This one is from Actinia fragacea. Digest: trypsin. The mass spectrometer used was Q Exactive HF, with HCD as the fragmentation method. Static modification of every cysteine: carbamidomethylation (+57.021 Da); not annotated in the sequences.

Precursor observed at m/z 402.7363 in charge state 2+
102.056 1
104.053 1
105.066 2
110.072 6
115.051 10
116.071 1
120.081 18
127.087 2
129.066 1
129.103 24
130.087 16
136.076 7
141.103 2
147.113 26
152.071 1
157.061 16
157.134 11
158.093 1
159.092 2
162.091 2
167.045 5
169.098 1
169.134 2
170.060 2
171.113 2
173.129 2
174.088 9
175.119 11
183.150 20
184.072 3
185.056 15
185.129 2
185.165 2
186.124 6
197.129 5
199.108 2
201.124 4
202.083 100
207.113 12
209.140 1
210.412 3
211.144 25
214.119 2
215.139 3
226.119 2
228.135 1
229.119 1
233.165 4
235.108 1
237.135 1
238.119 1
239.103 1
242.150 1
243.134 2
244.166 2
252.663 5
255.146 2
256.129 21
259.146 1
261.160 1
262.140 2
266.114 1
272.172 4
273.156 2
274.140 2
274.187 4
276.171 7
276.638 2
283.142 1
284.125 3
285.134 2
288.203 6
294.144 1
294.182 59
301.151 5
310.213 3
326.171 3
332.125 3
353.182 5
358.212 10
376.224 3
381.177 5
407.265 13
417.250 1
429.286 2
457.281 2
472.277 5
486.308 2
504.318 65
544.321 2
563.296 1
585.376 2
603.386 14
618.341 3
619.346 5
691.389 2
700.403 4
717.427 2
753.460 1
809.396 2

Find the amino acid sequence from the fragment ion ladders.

Precursor record: m/z 402.7363 | charge 2+ | neutral mass 803.458 Da.

y ions, from the C-terminus, starting at water plus a proton (19.018):
y1 147.113: +128.095 = K
y2 294.182: +147.069 = F
y3 407.265: +113.083 = L/I
y4 504.318: +97.053 = P
y5 603.386: +99.068 = V
y6 717.427: +114.041 = N
Between the last y ion and the whole peptide (MH+): 87.04 = S

Beginning at a proton (1.007), read the b ions from the N-terminus:
b2 202.083: +201.076 = maybe N + S; order not shown
b3 301.151: +99.068 = V

The sequence assigned to this spectrum is SNVPIFK, and its computed mass is 803.454 Da. The mass differences alone cannot distinguish L from I.

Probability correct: 0.99
Marked peaks: 120.08 immonium F; 129.10 y1-H2O; 130.09 y1-NH3; 147.11 y1; 169.13 int(VP-CO); 174.09 a2; 183.15 int(PI-CO); 184.07 b2-H2O; 185.06 b2-NH3; 186.12 int(NV-CO); 197.13 int(VP); 202.08 b2; 211.14 int(PI); 214.12 int(NV); 233.17 int(IF-CO); 252.66 y4^2; 261.16 int(IF); 273.16 a3; 276.17 y2-H2O; 283.14 b3-H2O; 284.13 b3-NH3; 294.18 y2; 301.15 b3; 310.21 int(VPI); 358.21 int(PIF); 381.18 b4-NH3; 407.27 y3; 457.28 int(VPIF); 486.31 y4-H2O; 504.32 y4; 603.39 y5; 700.40 y6-NH3; 717.43 y6